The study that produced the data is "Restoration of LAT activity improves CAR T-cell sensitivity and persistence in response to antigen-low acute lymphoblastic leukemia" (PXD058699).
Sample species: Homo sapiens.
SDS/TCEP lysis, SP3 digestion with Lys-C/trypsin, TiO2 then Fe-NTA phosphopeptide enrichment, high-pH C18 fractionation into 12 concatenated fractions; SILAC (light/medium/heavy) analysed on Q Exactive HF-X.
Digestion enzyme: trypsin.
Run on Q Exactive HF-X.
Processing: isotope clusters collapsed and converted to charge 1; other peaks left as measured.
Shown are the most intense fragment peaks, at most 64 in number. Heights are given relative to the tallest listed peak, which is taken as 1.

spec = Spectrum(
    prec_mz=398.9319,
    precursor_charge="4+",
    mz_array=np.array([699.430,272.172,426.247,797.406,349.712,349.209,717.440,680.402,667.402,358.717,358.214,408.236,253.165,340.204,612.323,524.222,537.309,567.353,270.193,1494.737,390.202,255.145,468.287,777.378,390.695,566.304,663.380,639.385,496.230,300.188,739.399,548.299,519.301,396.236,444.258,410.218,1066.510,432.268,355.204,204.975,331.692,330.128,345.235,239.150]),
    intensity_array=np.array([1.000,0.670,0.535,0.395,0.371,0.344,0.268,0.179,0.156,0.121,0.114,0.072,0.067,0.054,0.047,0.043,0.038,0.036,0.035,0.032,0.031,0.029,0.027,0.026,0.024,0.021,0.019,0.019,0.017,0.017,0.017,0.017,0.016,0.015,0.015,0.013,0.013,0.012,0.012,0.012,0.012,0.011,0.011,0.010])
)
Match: R(+6)HES(ph)EEGDSHR(+6)R(+6)
Confidence: uncertain
Other possibilities: none
Observed mass: 1591.698 Da
Peak assignments: 300.19 (b2) | 567.35 (y4) | 739.40 (y6) | 1066.51 (y9-H3PO4)